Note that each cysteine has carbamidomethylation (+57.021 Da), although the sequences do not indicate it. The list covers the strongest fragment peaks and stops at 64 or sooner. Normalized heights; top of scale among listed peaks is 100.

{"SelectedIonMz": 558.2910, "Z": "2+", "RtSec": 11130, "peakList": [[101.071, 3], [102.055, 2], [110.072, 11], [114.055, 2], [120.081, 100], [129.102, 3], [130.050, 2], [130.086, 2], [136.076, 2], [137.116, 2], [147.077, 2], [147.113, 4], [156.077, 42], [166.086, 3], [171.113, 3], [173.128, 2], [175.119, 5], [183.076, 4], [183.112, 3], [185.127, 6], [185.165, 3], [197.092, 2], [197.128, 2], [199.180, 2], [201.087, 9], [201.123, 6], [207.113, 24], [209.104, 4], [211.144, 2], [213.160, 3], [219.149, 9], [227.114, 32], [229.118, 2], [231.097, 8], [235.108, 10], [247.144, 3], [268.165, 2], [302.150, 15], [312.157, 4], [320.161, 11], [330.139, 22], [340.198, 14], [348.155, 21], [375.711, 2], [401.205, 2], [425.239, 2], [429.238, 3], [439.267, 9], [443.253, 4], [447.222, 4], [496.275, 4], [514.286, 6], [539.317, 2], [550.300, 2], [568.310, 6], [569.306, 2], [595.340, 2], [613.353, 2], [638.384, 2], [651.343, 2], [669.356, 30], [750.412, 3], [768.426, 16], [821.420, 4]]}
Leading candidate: (+42.01)-ASFVTEVLAH - 0.99
Theoretical neutral mass: 1114.5659 Da
Mass error: +1.4 ppm
Explained intensity: 78%
Backbone bonds with an ion: 9 of 9
Organism: Homo sapiens
Order taken from the database: none
Peak identities: 120.081 F immonium, 156.077 y1, 227.114 y2, 669.356 y6, 207.113 SF-CO internal, 348.155 b3, 768.426 y7, 340.198 y3, 320.161 a3, 110.072 H immonium, 235.108 SF internal, 201.087 b2, 439.267 y4, 219.149 FV-CO internal, 231.097 TE internal, 568.310 y5, 185.127 LA internal, 201.123 VT internal, 443.253 TEVL internal, 183.076 b2-H2O, 209.104 y2-H2O, 447.222 b4, 247.144 FV internal, 185.165 VL-CO internal, 213.160 VL internal, 183.112 VT-H2O internal, 750.412 y7-H2O, 173.128 VT-CO internal, 651.343 y6-H2O, 114.055 b1, 102.055 E immonium, 229.118 EV internal, 550.300 y5-H2O, 375.711 y7-H2O(2+)

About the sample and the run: The analysed material came from Homo sapiens. The sample: material: prostate tissue, formalin-fixed paraffin-embedded; method: Super-SILAC spike-in standard, SAX fractionation, Q Exactive; extract: whole cell protein extract, FASP digest. MS/MS fragmentation: HCD.